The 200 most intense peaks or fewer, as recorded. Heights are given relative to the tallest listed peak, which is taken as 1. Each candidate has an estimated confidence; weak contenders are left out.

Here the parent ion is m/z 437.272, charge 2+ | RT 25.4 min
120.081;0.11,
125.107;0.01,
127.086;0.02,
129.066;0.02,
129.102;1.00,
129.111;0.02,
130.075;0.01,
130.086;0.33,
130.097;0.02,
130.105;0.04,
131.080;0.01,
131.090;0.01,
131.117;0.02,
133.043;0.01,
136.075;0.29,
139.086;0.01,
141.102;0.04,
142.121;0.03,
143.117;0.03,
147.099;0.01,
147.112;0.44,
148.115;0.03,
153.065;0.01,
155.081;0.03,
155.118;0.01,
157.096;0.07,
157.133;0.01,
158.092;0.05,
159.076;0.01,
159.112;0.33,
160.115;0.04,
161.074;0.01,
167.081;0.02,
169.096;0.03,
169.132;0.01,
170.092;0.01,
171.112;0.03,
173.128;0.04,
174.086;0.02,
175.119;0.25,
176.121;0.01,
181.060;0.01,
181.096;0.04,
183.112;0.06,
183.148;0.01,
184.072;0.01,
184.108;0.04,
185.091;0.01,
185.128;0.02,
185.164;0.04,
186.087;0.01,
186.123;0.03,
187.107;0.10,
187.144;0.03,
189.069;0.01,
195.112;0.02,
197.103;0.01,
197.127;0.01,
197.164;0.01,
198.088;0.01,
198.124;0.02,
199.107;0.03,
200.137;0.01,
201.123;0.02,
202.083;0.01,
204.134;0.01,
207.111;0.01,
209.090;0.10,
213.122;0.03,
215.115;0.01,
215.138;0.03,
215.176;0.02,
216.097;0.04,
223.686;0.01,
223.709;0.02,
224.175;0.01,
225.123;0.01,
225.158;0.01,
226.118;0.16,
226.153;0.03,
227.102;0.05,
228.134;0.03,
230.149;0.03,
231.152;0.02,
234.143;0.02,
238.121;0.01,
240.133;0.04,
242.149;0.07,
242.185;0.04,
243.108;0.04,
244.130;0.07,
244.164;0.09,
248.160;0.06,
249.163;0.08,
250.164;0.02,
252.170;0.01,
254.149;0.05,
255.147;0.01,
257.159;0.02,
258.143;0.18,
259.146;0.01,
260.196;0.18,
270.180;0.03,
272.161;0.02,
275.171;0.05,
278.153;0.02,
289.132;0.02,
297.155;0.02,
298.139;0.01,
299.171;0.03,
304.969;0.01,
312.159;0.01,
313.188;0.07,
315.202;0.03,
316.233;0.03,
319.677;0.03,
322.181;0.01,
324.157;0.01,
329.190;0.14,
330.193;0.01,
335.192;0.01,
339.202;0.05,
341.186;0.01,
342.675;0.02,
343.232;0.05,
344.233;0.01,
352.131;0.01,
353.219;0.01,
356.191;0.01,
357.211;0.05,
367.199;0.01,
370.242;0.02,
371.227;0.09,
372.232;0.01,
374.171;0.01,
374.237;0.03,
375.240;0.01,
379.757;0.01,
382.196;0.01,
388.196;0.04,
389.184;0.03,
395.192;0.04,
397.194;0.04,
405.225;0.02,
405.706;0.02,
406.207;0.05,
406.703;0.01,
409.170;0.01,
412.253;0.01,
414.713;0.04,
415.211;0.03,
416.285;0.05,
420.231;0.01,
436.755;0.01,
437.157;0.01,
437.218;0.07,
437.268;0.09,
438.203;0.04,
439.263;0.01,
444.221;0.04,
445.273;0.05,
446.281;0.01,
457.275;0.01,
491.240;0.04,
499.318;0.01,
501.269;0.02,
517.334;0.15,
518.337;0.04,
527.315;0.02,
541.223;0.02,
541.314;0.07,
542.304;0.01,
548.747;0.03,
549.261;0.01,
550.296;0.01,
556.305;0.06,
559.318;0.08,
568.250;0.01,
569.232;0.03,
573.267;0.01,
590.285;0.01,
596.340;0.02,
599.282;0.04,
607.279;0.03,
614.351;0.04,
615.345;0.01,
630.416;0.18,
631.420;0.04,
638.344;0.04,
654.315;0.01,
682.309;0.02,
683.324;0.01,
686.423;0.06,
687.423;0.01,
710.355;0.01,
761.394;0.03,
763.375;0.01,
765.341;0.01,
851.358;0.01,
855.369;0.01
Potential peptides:
* DKITGVIK, 85%
Mods: none | Intensity explained: 39% | Observed mass: 872.529 Da | Residues the ladder does not order: none
Fragment annotation: 129.10 (y1-H2O), 147.11 (y1), 130.09 (y1-NH3), 630.42 (y6), 258.14 (b5++), 260.20 (y2), 226.12 (b2-H2O), 517.33 (y5), 371.23 (int. ITGV), 244.13 (b2), 343.23 (int. KIT), 416.29 (y4), 254.15 (int. ITG-H2O), 339.20 (b3-H2O), 357.21 (b3), 227.10 (b2-NH3), 631.42 (y6 M+1), 614.35 (b6), 242.19 (y2-H2O), 518.34 (y5 M+1), 148.12 (y1 M+1), 270.18 (int. GVI), 272.16 (int. ITG), 596.34 (b6-H2O), 379.76 (y7++), 372.23 (int. ITGV M+1), 499.32 (y5-H2O), 344.23 (int. KIT M+1)

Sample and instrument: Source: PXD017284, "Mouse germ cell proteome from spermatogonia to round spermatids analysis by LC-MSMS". The biological material was derived from Mus musculus. Sample details: material: male germ cells; fraction: fraction 3. Digestion of the proteins employed trypsin. Run on Q Exactive HF, fragmented with HCD.